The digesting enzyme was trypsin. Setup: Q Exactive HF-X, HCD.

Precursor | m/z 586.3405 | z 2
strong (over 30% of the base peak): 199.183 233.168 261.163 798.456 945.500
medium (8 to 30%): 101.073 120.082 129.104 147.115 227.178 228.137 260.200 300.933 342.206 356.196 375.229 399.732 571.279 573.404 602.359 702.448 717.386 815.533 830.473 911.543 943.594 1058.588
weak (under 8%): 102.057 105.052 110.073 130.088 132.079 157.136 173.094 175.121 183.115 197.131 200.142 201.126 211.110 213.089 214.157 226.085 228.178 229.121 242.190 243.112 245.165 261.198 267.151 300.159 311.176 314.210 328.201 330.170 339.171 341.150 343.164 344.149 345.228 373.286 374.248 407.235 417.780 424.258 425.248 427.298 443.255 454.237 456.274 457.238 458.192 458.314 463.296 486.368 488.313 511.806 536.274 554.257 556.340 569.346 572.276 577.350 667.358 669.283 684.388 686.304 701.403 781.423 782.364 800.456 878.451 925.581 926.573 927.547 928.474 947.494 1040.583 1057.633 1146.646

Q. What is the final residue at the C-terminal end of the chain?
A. K, that is, lysine.

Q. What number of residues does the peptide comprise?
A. 10 residues.

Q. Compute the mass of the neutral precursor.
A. Subtract 1.00728 from the m/z and multiply the result by 2: 1170.666 Da.

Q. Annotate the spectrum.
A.
ion	m/z
y(1) +K	147.12
y(2) +L	260.20
y(3) +D	375.23
y(4) +L	488.31
y(5) +N	602.36
y(6) +D	717.39
y(7) +L	830.47
y(8) +D	945.50
y(9) +L	1058.59
b(2) +IL	227.18
b(3) +D	342.21
y(1)-H2O	129.10
y(1)-NH3	130.09
y(2)-H2O	242.19
y(8)-NH3	928.47
y(9)-H2O	1040.58
a(2)	199.18
a(3)	314.21
internal LDN	343.16
internal DLD	344.15
internal LDLD	457.24
internal DLDN	458.19

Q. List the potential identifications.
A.
* ILDLDNLDLK	99%
Probably mixed in: LNQLESLLIK [z=2] - b(2) 228.14, b(3) 356.20, y(3) 373.29, y(4) 486.37, y(5) 573.40, y(6) 702.45, y(7) 815.53, y(8) 943.59, y(9) 1057.63